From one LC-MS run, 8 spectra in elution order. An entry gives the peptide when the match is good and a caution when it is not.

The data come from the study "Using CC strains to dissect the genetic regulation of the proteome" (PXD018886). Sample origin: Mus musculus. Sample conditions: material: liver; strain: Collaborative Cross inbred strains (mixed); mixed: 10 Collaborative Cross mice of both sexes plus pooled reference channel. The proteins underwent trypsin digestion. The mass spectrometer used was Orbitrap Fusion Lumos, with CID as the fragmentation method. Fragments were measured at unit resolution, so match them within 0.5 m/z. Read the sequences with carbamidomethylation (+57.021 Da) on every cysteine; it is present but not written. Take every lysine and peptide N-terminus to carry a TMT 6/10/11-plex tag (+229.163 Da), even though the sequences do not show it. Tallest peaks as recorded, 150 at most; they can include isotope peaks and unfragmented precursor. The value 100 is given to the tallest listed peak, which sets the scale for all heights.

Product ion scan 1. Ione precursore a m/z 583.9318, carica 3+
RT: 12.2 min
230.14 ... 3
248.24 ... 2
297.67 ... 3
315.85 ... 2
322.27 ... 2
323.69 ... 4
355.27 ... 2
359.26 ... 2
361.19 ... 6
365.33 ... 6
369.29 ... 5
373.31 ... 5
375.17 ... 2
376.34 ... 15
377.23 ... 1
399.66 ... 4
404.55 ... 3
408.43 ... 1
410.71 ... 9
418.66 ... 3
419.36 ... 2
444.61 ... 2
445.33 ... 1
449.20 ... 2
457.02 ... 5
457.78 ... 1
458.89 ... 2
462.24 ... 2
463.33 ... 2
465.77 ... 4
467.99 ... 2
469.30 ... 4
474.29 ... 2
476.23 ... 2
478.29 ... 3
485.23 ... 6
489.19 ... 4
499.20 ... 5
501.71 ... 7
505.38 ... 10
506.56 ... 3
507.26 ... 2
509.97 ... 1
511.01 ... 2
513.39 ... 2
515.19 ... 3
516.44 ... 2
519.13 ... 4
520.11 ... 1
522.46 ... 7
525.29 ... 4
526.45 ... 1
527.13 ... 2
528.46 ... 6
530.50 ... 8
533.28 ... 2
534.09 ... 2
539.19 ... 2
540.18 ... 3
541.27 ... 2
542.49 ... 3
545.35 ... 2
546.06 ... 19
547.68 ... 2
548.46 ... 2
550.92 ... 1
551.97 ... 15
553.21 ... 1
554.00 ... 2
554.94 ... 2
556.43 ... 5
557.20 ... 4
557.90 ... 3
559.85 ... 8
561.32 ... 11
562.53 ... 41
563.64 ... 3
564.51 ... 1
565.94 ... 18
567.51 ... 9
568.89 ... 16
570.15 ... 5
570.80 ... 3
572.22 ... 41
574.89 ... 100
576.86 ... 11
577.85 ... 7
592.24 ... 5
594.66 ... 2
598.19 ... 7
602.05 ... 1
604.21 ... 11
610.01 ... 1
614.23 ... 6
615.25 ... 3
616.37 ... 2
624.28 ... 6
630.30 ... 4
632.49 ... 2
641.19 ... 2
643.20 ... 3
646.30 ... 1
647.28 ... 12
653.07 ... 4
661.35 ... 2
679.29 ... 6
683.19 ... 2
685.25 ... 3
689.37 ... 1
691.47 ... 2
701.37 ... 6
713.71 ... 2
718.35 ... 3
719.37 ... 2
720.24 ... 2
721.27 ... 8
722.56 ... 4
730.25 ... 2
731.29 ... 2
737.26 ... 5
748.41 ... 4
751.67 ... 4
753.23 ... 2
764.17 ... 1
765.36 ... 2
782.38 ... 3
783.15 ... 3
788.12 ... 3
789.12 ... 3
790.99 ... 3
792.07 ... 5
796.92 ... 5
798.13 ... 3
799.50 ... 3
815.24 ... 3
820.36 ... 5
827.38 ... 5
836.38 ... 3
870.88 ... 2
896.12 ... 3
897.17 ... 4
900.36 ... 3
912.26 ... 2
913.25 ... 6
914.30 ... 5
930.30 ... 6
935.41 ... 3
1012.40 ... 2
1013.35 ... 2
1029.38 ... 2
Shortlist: {"TMVCVDNSEYM(ox)R": "90%"}
Modified residues: oxidation on M11
Identified fragments: 410.71: b(5)^2, 485.23: y(3), 561.32: b(3), 568.89: b(8)^2, 614.23: y(4), 615.25: y(4) 13C, 721.27: b(4), 820.36: b(5), 930.30: y(7), 935.41: b(6)

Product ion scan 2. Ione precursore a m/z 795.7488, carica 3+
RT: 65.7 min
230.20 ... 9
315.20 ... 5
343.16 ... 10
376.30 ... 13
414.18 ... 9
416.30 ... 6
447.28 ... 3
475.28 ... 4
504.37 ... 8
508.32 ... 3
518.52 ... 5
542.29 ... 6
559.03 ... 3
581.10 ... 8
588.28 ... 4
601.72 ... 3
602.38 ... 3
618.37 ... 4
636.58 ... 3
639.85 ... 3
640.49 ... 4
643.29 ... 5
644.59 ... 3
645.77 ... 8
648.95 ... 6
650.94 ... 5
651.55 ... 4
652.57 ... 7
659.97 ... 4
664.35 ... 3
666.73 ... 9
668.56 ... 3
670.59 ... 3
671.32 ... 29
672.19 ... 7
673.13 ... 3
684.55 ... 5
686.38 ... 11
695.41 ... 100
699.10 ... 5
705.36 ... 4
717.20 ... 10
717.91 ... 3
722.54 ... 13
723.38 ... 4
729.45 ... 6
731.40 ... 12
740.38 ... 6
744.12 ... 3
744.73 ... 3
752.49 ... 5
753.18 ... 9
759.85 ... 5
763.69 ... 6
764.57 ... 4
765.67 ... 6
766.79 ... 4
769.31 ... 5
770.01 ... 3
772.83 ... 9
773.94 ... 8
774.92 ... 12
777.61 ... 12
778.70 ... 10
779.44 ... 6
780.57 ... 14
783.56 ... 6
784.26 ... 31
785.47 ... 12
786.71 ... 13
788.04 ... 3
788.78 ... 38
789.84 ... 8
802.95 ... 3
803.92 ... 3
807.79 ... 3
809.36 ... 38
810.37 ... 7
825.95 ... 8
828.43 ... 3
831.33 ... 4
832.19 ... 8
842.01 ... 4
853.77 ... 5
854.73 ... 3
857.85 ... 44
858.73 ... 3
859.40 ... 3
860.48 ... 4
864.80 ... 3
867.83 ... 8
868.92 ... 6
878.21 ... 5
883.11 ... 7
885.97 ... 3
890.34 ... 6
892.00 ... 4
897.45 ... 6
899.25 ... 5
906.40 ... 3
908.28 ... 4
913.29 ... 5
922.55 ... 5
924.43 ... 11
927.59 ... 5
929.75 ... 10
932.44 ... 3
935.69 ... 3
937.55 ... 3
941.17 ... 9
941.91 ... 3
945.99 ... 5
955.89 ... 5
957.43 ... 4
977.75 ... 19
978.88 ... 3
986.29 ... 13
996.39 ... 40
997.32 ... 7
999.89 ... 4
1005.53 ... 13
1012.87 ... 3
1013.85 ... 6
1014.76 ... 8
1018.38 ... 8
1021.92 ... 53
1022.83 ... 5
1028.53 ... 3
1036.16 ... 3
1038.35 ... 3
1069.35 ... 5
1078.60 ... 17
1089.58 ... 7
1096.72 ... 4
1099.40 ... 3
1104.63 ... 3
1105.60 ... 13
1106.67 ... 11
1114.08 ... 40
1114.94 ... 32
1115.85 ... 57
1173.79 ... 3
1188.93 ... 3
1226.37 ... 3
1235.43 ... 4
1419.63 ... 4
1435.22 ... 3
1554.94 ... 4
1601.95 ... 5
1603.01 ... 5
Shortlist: unidentified

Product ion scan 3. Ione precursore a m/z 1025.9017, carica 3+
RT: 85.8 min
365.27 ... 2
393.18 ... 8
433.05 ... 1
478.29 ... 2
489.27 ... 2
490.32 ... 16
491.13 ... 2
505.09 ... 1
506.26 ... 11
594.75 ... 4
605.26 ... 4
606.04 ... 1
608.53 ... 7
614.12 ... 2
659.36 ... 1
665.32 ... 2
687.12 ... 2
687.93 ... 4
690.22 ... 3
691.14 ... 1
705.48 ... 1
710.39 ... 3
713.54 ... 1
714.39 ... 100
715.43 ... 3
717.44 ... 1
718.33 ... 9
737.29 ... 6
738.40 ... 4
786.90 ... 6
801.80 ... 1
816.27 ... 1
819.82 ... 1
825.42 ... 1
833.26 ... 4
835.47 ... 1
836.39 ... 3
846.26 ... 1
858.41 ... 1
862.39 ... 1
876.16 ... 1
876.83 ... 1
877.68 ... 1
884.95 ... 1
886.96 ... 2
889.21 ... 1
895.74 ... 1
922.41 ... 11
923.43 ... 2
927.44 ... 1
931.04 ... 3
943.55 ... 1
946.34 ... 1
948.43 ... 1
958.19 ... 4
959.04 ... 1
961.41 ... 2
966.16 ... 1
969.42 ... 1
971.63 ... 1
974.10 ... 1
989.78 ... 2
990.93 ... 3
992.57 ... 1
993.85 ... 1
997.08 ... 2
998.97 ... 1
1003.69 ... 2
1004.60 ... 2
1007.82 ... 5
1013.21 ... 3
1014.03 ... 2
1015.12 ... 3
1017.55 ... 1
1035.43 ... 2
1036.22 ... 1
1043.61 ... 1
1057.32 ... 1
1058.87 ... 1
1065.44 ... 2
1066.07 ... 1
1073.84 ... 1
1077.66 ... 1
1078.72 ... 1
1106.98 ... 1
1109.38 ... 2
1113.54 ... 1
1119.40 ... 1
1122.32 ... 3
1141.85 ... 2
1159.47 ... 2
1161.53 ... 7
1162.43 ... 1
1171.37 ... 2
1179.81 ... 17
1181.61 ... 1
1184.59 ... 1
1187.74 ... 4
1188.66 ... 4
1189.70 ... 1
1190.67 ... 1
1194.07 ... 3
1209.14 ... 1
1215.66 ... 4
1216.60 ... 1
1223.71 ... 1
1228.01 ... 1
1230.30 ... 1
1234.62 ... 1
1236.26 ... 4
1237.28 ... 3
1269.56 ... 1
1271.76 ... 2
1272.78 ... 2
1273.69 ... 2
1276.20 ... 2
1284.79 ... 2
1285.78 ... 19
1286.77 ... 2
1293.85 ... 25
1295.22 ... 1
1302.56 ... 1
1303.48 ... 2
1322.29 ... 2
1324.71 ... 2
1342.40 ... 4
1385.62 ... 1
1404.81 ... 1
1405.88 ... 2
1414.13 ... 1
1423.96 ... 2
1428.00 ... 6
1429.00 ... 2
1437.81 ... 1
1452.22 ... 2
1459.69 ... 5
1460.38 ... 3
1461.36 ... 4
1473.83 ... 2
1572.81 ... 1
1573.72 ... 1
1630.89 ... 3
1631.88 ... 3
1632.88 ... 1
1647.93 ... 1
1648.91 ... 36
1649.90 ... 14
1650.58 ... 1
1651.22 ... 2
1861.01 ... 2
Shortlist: {"YLPSPAKPDPNLYNTLDLN(deam)GGK": "99%"}
Modified residues: deamidation on N19
Identified fragments: 365.27: a(1), 393.18: b(1), 490.32: y(3), 491.13: y(3) 13C, 506.26: b(2), 605.26: y(4), 608.53: b(7)^2, 690.22: b(4), 691.14: b(4) 13C, 710.39: y(11)-H2O^2, 714.39: b(9)^2, 718.33: y(5), 833.26: y(6), 922.41: y(15)-NH3^2 or y(15)-H2O^2, 931.04: y(15)^2, 958.19: b(13)^2, 1015.12: b(14)^2, 1122.32: b(16)^2, 1161.53: y(9), 1162.43: y(9) 13C, 1179.81: b(17)^2, 1187.74: a(7), 1215.66: b(7), 1216.60: b(7) 13C, 1236.26: b(18)^2, 1285.78: y(20)^2, 1293.85: b(19)^2, 1630.89: y(13)-H2O, 1631.88: y(13)-H2O 13C, 1648.91: y(13), 1649.90: y(13) 13C, 1861.01: y(15)

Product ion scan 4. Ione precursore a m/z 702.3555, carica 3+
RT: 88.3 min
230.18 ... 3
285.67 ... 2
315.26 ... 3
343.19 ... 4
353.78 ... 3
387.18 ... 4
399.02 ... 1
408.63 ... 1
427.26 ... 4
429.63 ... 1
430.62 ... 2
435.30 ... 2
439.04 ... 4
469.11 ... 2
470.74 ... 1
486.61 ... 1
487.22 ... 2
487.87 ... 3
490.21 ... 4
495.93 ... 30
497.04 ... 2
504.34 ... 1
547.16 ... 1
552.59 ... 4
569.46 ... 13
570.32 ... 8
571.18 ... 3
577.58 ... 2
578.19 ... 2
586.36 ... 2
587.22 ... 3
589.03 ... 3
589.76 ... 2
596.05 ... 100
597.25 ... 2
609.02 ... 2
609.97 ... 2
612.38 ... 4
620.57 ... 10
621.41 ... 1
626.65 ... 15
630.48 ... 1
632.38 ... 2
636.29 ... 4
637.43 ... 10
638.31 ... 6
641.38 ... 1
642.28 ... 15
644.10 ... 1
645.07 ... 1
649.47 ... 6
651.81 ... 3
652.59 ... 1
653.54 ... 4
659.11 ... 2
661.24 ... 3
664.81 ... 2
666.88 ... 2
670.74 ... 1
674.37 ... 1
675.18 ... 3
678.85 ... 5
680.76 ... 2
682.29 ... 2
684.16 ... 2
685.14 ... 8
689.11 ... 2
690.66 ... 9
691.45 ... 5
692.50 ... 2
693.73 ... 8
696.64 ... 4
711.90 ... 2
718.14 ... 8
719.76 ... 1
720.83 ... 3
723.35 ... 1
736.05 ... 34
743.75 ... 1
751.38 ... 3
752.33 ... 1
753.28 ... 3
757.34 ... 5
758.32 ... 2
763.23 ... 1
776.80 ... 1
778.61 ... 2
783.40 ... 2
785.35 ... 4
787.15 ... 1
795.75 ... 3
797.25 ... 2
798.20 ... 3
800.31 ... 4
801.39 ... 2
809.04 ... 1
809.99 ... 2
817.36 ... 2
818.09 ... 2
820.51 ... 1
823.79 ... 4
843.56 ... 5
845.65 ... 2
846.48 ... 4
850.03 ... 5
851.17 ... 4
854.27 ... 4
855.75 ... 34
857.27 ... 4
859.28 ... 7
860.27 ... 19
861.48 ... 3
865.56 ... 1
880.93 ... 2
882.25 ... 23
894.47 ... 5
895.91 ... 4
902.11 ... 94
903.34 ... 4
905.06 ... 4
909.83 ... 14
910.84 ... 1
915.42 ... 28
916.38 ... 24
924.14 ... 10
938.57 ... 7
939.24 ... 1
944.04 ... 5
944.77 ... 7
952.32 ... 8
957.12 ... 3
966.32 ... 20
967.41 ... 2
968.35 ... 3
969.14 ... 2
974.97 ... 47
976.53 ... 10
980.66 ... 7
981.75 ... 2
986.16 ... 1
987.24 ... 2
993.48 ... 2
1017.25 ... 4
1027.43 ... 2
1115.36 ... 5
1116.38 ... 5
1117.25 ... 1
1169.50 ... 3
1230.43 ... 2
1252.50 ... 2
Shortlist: unidentified

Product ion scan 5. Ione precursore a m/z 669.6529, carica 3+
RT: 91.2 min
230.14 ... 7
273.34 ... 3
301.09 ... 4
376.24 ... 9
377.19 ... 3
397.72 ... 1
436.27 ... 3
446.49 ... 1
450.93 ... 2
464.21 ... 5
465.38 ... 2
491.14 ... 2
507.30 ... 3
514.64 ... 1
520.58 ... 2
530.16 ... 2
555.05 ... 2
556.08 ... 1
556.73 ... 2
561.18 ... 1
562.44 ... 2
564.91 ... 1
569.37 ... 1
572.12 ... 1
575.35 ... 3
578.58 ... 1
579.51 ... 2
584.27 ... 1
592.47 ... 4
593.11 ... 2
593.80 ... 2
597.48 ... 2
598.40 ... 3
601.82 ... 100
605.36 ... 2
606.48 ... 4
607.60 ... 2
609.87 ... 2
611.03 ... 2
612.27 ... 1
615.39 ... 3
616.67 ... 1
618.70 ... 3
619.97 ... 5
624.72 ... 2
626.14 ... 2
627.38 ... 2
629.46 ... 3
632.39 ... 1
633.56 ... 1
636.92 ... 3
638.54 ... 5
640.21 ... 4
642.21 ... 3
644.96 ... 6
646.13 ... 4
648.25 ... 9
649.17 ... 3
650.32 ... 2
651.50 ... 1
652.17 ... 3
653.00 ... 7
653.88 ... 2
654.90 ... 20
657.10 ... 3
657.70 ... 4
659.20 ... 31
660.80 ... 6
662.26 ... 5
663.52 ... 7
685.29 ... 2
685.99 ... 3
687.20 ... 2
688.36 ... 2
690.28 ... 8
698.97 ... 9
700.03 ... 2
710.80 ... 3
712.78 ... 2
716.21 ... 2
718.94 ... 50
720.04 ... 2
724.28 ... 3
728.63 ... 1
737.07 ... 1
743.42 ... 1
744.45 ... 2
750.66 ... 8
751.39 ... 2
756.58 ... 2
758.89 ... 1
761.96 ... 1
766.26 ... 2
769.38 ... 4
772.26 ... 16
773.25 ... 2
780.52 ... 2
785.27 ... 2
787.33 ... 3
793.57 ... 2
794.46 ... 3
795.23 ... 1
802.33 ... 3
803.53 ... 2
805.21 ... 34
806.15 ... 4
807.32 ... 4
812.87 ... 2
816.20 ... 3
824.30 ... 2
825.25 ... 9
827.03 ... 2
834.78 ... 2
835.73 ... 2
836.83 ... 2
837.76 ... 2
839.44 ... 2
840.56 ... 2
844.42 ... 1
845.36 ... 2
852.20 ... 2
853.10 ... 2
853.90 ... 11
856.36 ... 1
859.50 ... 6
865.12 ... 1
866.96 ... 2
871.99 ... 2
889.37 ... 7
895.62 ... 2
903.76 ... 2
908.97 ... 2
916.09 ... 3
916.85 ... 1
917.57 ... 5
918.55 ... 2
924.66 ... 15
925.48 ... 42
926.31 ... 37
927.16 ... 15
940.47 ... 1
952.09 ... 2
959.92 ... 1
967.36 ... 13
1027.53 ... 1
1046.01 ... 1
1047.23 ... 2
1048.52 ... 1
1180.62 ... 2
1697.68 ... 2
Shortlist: {"AYPEDFYTMMMK and a sodium ion in place of a proton (+21.982 Da), position not fixed by the fragments": "40%"}
Identified fragments: 301.09: b(1), 376.24: y(1), 377.19: y(1) 13C, 464.21: b(2), 465.38: b(2) 13C, 507.30: y(2), 619.97: b(8)^2, 638.54: y(3), 659.20: y(8)^2, 690.28: b(4), 769.38: y(4), 772.26: y(10)^2, 853.90: y(11)^2, 1180.62: y(7)

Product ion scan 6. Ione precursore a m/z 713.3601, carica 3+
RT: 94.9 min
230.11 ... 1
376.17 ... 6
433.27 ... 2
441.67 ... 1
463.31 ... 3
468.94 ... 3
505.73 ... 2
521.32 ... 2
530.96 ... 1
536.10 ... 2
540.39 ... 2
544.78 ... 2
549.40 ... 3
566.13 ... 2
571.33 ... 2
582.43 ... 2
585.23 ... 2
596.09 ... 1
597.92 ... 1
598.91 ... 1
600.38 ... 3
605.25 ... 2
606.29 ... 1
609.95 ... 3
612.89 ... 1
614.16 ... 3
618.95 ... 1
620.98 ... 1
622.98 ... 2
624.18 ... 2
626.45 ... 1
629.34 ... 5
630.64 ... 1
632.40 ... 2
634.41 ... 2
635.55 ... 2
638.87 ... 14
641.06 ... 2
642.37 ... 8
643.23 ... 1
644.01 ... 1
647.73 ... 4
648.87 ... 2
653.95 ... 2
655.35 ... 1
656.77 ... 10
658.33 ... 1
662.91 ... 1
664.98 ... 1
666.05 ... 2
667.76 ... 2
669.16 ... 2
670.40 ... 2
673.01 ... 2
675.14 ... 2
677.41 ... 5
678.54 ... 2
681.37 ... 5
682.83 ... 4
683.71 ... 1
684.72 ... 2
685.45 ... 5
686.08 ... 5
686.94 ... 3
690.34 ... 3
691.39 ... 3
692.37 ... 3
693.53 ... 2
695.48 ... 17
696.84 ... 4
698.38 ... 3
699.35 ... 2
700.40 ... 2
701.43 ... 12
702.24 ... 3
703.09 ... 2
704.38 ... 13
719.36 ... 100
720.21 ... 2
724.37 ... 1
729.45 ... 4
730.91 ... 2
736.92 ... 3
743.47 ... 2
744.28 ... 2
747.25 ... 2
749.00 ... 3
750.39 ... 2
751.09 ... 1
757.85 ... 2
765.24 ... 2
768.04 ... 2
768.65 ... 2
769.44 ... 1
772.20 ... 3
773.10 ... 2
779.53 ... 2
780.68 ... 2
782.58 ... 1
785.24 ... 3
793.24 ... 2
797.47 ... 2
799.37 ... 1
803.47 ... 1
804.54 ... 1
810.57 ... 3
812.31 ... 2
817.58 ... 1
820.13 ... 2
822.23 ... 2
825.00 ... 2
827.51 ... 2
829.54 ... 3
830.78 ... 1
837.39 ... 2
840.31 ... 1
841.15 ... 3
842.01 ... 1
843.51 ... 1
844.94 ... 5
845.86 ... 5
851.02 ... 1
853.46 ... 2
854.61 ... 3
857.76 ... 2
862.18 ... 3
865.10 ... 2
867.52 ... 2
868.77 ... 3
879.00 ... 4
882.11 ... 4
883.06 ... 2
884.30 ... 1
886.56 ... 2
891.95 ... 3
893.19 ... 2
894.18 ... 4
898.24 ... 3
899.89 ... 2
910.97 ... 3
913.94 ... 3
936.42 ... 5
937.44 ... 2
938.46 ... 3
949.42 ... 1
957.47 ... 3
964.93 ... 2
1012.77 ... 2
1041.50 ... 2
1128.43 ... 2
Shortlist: {"SLWDYFSQNSW(diox)SK": "40%"}
Identified fragments: 376.17: y(1), 681.37: y(3), 695.48: y(9)-H2O^2, 704.38: y(9)^2, 894.18: b(5), 1041.50: b(6)

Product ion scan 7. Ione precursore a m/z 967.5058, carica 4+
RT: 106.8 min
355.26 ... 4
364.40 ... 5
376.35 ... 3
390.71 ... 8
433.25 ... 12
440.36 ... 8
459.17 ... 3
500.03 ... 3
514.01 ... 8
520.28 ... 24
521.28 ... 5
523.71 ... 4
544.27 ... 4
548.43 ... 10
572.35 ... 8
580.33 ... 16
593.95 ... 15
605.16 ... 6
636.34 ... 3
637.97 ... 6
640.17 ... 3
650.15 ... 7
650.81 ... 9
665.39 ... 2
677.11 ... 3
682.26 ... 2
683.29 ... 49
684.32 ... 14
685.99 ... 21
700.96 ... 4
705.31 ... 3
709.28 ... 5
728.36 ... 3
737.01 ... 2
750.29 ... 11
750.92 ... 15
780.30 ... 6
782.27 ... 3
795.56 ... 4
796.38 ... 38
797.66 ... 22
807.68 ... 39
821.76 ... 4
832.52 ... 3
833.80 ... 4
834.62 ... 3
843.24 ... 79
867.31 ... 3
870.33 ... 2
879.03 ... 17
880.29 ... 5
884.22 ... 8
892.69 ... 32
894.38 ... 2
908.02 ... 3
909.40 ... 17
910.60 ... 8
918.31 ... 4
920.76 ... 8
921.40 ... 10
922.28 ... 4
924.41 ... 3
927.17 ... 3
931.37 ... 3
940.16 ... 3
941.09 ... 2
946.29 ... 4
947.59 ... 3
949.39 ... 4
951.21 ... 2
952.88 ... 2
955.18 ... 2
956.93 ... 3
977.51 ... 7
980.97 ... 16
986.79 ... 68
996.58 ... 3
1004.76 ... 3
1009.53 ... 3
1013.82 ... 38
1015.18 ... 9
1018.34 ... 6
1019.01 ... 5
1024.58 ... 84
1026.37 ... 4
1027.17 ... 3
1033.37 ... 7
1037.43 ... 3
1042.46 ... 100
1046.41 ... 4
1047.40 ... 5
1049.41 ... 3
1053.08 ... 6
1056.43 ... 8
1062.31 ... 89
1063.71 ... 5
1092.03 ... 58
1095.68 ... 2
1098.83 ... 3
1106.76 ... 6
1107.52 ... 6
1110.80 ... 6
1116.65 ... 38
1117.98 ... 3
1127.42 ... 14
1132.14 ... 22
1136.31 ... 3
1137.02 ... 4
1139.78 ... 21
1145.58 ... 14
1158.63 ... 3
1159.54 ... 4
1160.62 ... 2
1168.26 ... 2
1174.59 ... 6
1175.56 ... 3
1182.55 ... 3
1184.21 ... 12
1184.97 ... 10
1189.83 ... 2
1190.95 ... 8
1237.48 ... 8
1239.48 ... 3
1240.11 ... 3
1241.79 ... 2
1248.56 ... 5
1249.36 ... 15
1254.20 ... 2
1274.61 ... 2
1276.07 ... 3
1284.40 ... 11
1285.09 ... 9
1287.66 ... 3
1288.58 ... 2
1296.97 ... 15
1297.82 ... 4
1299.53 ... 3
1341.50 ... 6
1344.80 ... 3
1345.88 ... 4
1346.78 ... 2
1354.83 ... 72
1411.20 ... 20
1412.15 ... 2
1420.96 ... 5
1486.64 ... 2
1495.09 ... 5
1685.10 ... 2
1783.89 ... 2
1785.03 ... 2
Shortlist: {"DNLHAVFCLAENAVGPN(deam)ATRPDDIHLLYSGK": "50%", "DNLHAVFCLAEN(deam)AVGPNATRPDDIHLLYSGK": "30%"}
Identified fragments, taking the likeliest candidate: 390.71: b(5)^2, 433.25: y(2), 459.17: b(2), 514.01: b(7)^2, 520.28: y(3), 521.28: y(3) 13C, 544.27: a(3), 580.33: y(8)^2, 593.95: b(8)^2, 650.81: b(9)^2, 683.29: y(4), 684.32: y(4) 13C, 685.99: b(10)^2, 709.28: b(4), 750.29: b(11)^2, 780.30: b(5), 796.38: y(5), 807.68: b(12)^2, 843.24: b(13)^2, 892.69: b(14)^2, 909.40: y(6), 921.40: b(15)^2, 986.79: b(25)^3, 1013.82: y(16)^2, 1024.58: b(26)^3, 1042.46: y(17)^2, 1062.31: b(18)^2 or b(27)^3, 1092.03: y(18)^2, 1116.65: b(28)^3, 1127.42: y(19)^2, 1145.58: b(29)^3, 1159.54: y(8), 1160.62: y(8) 13C, 1249.36: y(21)^2, 1274.61: y(9), 1284.40: y(22)^2, 1296.97: b(22)^2, 1299.53: b(9), 1354.83: b(23)^2, 1411.20: b(24)^2, 1486.64: y(11), 1783.89: b(14), 1785.03: b(14) 13C

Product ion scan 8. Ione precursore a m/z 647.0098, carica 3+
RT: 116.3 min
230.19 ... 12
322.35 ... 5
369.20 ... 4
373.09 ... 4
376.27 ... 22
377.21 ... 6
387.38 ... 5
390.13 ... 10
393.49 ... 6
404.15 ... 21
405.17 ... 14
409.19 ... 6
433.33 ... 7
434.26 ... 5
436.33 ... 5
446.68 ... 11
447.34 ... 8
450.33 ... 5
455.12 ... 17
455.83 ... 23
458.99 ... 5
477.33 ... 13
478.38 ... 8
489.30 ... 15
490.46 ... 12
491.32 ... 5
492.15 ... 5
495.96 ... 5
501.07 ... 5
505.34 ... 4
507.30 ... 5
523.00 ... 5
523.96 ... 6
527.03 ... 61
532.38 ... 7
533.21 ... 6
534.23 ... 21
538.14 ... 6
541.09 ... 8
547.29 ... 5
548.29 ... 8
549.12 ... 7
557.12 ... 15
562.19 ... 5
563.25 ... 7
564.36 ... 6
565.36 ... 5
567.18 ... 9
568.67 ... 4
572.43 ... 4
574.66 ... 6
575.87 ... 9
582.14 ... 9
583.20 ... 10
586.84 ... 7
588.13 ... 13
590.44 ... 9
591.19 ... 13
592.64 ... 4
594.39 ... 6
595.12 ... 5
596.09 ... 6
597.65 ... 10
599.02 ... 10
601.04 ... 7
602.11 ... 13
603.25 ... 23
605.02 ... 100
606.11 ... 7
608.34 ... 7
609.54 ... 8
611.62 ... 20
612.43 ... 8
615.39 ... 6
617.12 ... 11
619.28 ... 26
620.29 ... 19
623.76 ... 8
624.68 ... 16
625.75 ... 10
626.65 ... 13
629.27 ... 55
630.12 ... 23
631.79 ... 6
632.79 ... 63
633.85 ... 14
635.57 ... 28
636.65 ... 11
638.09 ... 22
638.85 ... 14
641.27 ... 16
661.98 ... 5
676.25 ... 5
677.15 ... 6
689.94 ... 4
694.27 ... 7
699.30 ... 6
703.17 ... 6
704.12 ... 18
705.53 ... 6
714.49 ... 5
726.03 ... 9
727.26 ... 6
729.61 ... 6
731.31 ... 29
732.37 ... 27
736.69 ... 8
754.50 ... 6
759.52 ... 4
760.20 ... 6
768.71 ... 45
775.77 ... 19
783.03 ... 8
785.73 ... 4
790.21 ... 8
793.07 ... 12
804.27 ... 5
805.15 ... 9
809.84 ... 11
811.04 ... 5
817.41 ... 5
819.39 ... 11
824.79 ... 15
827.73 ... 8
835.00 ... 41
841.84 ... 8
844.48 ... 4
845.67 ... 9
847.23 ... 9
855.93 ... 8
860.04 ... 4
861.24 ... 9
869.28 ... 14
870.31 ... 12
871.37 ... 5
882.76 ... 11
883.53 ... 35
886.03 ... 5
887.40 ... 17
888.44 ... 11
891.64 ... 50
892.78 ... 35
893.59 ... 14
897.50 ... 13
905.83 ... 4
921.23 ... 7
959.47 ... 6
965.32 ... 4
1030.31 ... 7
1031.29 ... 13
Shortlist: {"CVLELADQILETQR with a sodium ion in place of a proton (+21.982 Da) (unlocalised)": "90%"}
Identified fragments: 390.13: b(1), 404.15: y(3), 489.30: b(2), 527.03: b(7)^2, 548.29: y(9)^2, 605.02: y(10)^2, 629.27: y(5)-NH3, 630.12: y(5)-NH3 13C, 641.27: precursor-H2O^3, 704.12: b(10)^2, 726.03: y(12)^2, 731.31: b(4), 768.71: b(11)^2, 844.48: b(5), 887.40: y(7), 888.44: y(7) 13C